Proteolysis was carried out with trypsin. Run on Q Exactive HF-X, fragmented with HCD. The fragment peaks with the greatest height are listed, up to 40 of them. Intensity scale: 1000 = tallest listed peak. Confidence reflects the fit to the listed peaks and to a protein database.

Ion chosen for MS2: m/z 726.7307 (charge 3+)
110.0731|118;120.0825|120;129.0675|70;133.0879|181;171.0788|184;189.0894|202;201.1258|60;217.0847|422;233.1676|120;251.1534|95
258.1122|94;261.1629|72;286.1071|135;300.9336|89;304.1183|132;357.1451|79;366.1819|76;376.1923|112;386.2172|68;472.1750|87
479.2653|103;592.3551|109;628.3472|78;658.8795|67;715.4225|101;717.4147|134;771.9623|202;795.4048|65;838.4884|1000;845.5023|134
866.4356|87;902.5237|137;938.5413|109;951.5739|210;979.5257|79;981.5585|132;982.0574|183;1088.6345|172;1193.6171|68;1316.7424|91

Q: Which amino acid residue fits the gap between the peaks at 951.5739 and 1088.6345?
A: The difference is 137.0606, which corresponds to histidine (H), residue mass 137.0589.

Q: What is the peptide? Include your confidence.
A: TDSANFLIDLHLPIIENPR
P(correct): 99%

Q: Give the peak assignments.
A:
y7	838.4884
b2	217.0847
y8	951.5739
a2	189.0894
y13(2+)	771.9623
y17(2+)+i	982.0574
y9	1088.6345
y15(2+)	902.5237
b3-18	286.1071
y14(2+)	845.5023
y17(2+)	981.5585
b3	304.1183
Imm-F	120.0825
internal FL-28	233.1676
Imm-H	110.0731
y10-18(2+)	592.3551
internal IDLH	479.2653
y12(2+)	715.4225
internal LH	251.1534
y11	1316.7424
b5-17	472.1750
b4-18	357.1451
y5	628.3472
internal DLH	366.1819
internal FL	261.1629
y3	386.2172
y11(2+)	658.8795

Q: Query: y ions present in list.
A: y3, y5, y7, y8, y9, y11, y12, y13, y14, y15 and y17.

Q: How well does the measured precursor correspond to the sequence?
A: The m/z calculates to 726.7233, so the error is +10.2 ppm.